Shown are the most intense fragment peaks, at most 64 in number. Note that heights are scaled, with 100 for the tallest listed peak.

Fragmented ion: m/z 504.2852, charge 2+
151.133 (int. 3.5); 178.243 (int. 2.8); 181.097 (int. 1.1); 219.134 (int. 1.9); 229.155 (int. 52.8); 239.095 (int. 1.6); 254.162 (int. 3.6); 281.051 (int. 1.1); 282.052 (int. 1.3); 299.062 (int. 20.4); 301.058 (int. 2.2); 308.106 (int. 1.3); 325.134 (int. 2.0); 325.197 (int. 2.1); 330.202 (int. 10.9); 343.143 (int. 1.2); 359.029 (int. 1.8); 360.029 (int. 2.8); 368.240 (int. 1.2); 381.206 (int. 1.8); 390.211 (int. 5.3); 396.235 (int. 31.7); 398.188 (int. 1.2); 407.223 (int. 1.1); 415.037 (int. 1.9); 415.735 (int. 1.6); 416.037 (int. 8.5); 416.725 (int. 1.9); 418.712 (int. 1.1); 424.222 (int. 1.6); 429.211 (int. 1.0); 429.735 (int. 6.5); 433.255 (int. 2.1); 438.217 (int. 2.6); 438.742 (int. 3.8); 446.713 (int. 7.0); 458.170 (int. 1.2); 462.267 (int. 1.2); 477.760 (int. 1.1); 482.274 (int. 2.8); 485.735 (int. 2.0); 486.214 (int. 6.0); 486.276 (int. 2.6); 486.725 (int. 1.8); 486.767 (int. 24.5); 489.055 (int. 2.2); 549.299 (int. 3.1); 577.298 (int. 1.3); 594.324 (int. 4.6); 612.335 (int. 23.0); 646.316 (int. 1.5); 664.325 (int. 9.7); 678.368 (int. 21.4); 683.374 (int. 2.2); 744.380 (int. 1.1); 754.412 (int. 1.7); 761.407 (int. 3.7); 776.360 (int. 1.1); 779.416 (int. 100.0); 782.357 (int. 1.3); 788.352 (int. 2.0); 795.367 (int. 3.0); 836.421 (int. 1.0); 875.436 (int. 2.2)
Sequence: RPAAPGQTPL, probability 99%
Precursor mass error: -0.1 ppm
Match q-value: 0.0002
From protein: Proline-rich nuclear receptor coactivator 1 (PNRC1, Q12796)
Location: 168-177
Species: Homo sapiens
Stretches of unproven order: R1-P2, P5-Q7
Peak annotations: 229.155 y2, 254.162 b2, 325.197 b3, 330.202 y3, 368.240 a4, 381.206 b8-H2O++, 390.211 b8++, 396.235 b4, 429.735 b9-H2O++, 438.742 b9++, 594.324 y6-H2O, 612.335 y6, 678.368 b7, 683.374 y7, 754.412 y8, 761.407 b8-H2O, 779.416 b8

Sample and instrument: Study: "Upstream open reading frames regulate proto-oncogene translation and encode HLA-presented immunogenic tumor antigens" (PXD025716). The sample was taken from Homo sapiens. The sample: material: CD34-enriched hematopoietic progenitor cells from mobilized blood; clinical group: benign (no hematological malignancy); extract: HLA class I peptides (W6/32 immunoaffinity); method: nano-LC-MS/MS, Orbitrap Fusion Lumos, CID, positive. Enzyme: none (no digestion step). Fragmentation: CID.